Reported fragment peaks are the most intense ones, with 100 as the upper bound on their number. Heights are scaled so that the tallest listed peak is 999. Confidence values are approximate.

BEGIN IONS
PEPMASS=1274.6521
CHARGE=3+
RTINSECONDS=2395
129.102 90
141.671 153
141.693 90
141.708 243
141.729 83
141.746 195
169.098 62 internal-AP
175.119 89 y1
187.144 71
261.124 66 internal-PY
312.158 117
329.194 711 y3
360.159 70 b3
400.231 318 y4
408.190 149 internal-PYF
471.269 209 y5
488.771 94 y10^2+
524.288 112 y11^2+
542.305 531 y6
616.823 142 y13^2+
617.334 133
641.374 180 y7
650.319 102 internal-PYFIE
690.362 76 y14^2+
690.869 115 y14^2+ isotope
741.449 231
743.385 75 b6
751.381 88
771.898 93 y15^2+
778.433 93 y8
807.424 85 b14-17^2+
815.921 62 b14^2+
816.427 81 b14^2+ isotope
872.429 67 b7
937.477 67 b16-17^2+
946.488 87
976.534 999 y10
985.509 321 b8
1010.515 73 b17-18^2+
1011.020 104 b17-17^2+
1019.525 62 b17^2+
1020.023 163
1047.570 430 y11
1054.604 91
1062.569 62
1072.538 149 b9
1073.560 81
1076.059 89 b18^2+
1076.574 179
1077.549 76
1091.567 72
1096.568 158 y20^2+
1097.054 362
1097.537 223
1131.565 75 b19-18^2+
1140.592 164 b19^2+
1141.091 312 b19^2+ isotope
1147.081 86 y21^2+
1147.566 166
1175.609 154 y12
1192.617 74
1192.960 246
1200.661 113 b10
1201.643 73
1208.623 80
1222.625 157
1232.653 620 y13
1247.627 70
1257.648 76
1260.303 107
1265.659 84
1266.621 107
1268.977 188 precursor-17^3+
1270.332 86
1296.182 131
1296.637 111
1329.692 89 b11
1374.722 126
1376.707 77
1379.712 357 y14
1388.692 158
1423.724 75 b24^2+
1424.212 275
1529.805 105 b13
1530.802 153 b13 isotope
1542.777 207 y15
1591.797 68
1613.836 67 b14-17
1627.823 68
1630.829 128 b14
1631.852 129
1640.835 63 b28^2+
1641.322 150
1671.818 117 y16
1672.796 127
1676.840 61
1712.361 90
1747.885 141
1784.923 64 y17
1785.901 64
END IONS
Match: MDLVQREISKETVTPYFIEYFGQAPTHVAAAPGR
Est. probability: 99%
Also possible: none in contention
PTMs: none; Chemical formula: C173H265N45O51S; Calculated monoisotopic mass: 3820.9247 Da; Precursor error: +2.6 ppm; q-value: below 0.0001

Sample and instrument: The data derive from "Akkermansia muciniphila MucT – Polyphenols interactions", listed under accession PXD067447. The sample material stems from Akkermansia muciniphila ATCC BAA-835. The sample: strain: MucT (ATCC BAA-835); material: cells; medium: basal medium; treatment: vehicle control; time: 21 h. Digestion protease: trypsin. Recorded with HCD fragmentation (instrument: Orbitrap Exploris 480).